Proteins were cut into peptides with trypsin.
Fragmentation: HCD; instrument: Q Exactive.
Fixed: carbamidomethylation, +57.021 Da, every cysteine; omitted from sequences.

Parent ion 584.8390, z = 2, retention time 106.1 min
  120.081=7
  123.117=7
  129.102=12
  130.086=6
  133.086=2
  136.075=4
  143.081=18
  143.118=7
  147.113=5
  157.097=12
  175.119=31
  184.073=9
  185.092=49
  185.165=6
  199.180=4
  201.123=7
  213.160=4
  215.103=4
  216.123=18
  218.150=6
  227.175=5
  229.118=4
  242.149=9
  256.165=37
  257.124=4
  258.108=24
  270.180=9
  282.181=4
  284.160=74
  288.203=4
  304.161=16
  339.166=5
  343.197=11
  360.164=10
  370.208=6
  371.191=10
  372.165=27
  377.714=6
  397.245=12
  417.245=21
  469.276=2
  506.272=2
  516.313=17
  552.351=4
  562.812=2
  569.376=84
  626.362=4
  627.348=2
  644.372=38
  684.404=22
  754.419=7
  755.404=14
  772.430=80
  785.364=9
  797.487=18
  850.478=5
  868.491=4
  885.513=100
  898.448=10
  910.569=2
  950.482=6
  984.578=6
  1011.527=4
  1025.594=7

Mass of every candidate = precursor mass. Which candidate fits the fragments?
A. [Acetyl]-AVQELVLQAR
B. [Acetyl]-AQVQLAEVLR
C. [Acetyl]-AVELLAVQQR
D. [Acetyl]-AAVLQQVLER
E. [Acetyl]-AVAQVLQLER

D, which is [Acetyl]-AAVLQQVLER. The b and y ion matches total 1 for A, 3 for B, 1 for C, 11 for D and 5 for E.

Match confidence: confident
Ion assignments: 885.513 y7 | 772.430 y6 | 284.160 b3 | 185.092 b2 | 644.372 y5 | 256.165 a3 | 175.119 y1 | 417.245 y3 | 516.313 y4 | 304.161 y2 | 755.404 y6-17 | 397.245 b4 | 157.097 a2 | 242.149 internal LQ | 754.419 y6-18 | 984.578 y8 | 377.714 y6-18(2+) | 185.165 internal VL-28 | 370.208 internal LQQ | 257.124 internal QQ | 213.160 internal VL | 626.362 y5-18 | 868.491 y7-17 | 469.276 internal VLQQ | 627.348 y5-17